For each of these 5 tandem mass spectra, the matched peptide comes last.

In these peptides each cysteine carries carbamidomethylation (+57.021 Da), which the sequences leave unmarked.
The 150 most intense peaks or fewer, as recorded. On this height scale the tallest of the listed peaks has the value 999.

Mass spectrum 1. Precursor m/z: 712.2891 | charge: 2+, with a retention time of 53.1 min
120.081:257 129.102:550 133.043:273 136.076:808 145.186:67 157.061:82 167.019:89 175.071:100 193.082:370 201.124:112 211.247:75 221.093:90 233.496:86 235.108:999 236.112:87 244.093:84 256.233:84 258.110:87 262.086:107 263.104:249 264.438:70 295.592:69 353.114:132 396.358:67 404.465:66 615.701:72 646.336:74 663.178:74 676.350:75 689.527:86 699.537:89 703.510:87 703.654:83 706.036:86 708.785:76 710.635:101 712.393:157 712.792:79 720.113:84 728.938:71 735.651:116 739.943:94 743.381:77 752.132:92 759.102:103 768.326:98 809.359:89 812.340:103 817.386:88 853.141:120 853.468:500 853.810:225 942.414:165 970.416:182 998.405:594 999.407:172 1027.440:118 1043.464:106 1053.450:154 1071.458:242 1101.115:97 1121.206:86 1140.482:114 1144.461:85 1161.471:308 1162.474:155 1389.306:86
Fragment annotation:
120.081  immonium F
133.043  immonium C(cam)
136.076  immonium Y
175.071  y2-H2O
193.082  y2
221.093  int(YG)
235.108  a2
236.112  a2 isotope
262.086  int(TC)
263.104  b2
353.114  y3
768.326  b6
812.340  y7
942.414  a8
970.416  b8
998.405  y9
999.407  y9 isotope
1043.464  a9
1053.450  b9-H2O
1071.458  b9
1161.471  y10
1162.474  y10 isotope
Peptide: DFYGERMATCSS - 90%

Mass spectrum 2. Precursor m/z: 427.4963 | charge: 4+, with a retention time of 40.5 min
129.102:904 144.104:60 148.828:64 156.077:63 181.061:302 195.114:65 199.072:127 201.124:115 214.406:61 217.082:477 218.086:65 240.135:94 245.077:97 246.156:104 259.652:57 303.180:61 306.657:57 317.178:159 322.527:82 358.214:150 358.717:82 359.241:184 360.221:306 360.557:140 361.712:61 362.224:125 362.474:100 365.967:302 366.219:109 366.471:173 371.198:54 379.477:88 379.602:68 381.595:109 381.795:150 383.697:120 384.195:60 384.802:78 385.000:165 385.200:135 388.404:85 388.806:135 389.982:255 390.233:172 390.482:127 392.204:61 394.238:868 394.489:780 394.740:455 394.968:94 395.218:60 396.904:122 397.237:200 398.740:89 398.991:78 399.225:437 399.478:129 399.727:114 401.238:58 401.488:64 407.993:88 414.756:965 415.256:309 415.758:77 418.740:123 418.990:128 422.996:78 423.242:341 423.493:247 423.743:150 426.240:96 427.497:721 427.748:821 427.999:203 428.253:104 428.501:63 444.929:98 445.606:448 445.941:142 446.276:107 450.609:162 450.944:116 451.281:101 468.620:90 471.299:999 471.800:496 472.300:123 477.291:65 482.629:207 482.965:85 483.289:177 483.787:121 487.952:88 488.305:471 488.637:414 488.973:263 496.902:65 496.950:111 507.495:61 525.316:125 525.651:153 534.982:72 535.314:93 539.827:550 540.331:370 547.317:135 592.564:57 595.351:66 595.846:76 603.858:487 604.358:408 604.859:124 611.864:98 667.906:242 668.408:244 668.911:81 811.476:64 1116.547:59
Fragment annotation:
217.082  a2
218.086  a2 isotope
245.077  b2
306.657  b5-NH3²⁺
359.241  y3
360.221  y9³⁺
360.557  y9³⁺ isotope
383.697  b6²⁺
384.195  b6²⁺ isotope
398.740  y13⁴⁺
398.991  y13⁴⁺ isotope
414.756  y7²⁺
415.256  y7²⁺ isotope
415.758  y7²⁺ 2nd isotope
422.996  parent-H2O⁴⁺
423.242  parent-NH3⁴⁺
423.493  parent-NH3⁴⁺ isotope
423.743  parent-NH3⁴⁺ 2nd isotope
427.497  parent⁴⁺
427.748  parent⁴⁺ isotope
427.999  parent⁴⁺ 2nd isotope
428.253  parent⁴⁺ 3rd isotope
445.606  y11³⁺
445.941  y11³⁺ isotope
446.276  y11³⁺ 2nd isotope
471.299  y8²⁺
471.800  y8²⁺ isotope
472.300  y8²⁺ 2nd isotope
488.305  y12³⁺
488.637  y12³⁺ isotope
488.973  y12³⁺ 2nd isotope
539.827  y9²⁺
540.331  y9²⁺ isotope
603.858  y10²⁺
604.358  y10²⁺ isotope
604.859  y10²⁺ 2nd isotope
667.906  y11²⁺
668.408  y11²⁺ isotope
668.911  y11²⁺ 2nd isotope
811.476  y7-NH3
Peptide: DEKKQHIARLEARL - 99%

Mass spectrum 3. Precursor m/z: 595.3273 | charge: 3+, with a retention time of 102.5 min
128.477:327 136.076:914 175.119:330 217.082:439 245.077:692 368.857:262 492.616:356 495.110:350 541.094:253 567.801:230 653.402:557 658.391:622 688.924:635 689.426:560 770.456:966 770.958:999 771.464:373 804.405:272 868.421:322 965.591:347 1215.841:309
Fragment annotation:
136.076  immonium Y
175.119  y1
217.082  a2
245.077  b2
653.402  y11²⁺
658.391  y5
688.924  y12²⁺
689.426  y12²⁺ isotope
770.456  y13²⁺
770.958  y13²⁺ isotope
771.464  y13²⁺ 2nd isotope
965.591  y8
Peptide: DEYAARLPPLQELLR - 90%

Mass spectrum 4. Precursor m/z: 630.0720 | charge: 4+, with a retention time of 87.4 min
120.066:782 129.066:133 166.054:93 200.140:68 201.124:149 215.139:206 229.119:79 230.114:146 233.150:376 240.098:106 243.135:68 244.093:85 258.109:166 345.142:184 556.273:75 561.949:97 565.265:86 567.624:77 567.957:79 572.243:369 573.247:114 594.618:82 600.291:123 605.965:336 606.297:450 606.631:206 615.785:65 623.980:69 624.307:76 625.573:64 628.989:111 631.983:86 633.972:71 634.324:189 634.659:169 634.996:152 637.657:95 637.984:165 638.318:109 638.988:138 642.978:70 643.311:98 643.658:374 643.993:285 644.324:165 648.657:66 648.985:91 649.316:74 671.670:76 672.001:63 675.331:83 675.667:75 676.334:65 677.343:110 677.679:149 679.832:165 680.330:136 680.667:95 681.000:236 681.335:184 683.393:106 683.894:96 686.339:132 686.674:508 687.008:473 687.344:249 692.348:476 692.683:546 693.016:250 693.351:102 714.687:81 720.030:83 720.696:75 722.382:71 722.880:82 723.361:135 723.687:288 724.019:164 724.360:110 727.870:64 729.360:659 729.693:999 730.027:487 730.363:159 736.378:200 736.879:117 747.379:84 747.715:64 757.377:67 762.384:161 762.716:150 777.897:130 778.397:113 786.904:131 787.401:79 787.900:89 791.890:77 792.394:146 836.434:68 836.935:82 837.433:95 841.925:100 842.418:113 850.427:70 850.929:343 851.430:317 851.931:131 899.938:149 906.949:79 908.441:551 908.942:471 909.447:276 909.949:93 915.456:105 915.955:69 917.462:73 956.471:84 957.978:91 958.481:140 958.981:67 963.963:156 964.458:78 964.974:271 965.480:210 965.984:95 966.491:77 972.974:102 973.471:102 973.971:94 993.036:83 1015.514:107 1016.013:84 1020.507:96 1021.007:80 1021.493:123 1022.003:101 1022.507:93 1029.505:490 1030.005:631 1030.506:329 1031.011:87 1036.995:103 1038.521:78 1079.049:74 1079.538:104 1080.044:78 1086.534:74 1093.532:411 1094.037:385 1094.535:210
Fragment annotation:
120.066  y1
201.124  int(DL-CO)
215.139  y2-H2O
229.119  int(DL)
230.114  int(TQ)
233.150  y2
240.098  int(EQ-H2O)
243.135  int(LE)
244.093  int(QD)
258.109  int(EQ)
345.142  int(TQD)
565.265  b9²⁺
567.624  b14³⁺
567.957  b14³⁺ isotope
572.243  b5
573.247  b5 isotope
605.965  b15³⁺
606.297  b15³⁺ isotope
606.631  b15³⁺ 2nd isotope
615.785  b10²⁺
625.573  parent-H2O⁴⁺
643.658  b16³⁺
643.993  b16³⁺ isotope
644.324  b16³⁺ 2nd isotope
679.832  b11²⁺
680.330  b11²⁺ isotope
686.674  b17³⁺
687.008  b17³⁺ isotope
687.344  b17³⁺ 2nd isotope
729.360  b18³⁺
729.693  b18³⁺ isotope
730.027  b18³⁺ 2nd isotope
730.363  b18³⁺ 3rd isotope
736.378  b12²⁺
736.879  b12²⁺ isotope
762.384  b19³⁺
762.716  b19³⁺ isotope
777.897  b13-H2O²⁺
778.397  b13-H2O²⁺ isotope
786.904  b13²⁺
787.401  b13²⁺ isotope
787.900  b13²⁺ 2nd isotope
841.925  b14-H2O²⁺
842.418  b14-NH3²⁺
850.929  b14²⁺
851.430  b14²⁺ isotope
851.931  b14²⁺ 2nd isotope
908.441  b15²⁺
908.942  b15²⁺ isotope
909.447  b15²⁺ 2nd isotope
909.949  b15²⁺ 3rd isotope
956.471  b16-NH3²⁺
1020.507  b17-H2O²⁺
1021.007  b17-H2O²⁺ isotope
1029.505  b17²⁺
1030.005  b17²⁺ isotope
1030.506  b17²⁺ 2nd isotope
1031.011  b17²⁺ 3rd isotope
1093.532  b18²⁺
1094.037  b18²⁺ isotope
1094.535  b18²⁺ 2nd isotope
Peptide: DRQGDWNTRTKITQDLEQVIT - 99%

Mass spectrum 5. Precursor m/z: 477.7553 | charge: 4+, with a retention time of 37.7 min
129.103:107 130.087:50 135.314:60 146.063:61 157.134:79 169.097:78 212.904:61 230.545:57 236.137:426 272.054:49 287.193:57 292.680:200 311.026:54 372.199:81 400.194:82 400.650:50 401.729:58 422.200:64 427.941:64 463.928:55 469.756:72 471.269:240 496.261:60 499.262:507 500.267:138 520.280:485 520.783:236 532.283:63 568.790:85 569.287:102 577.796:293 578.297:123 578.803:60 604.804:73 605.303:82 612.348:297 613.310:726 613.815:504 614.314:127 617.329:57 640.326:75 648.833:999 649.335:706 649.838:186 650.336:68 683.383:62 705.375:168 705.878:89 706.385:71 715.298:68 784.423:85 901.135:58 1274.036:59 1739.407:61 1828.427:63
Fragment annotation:
372.199  a4
400.194  b4
469.756  y7²⁺
471.269  a5
499.262  b5
500.267  b5 isotope
520.280  y8²⁺
520.783  y8²⁺ isotope
568.790  y9-H2O²⁺
569.287  y9-NH3²⁺
577.796  y9²⁺
578.297  y9²⁺ isotope
578.803  y9²⁺ 2nd isotope
604.804  y10-NH3²⁺
605.303  y10-NH3²⁺ isotope
612.348  b6
613.310  y10²⁺
613.815  y10²⁺ isotope
614.314  y10²⁺ 2nd isotope
640.326  y11-NH3²⁺
648.833  y11²⁺
649.335  y11²⁺ isotope
649.838  y11²⁺ 2nd isotope
650.336  y11²⁺ 3rd isotope
683.383  b7
705.375  y12²⁺
705.878  y12²⁺ isotope
706.385  y12²⁺ 2nd isotope
784.423  y6-NH3
Peptide: DGRAVLAADTHHRVRAY - 90%

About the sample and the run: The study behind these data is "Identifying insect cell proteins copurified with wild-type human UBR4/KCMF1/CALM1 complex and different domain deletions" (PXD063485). Species sampled: Trichoplusia ni. Sample conditions: strain: High Five cells; material: purified recombinant human UBR4/KCMF1/CALM1 complex with copurified insect proteins; extract: HisTrap affinity and size-exclusion purification. Proteolysis was carried out with Asp-N. The fragmentation method was HCD, and the measurements were made on Orbitrap Exploris 480.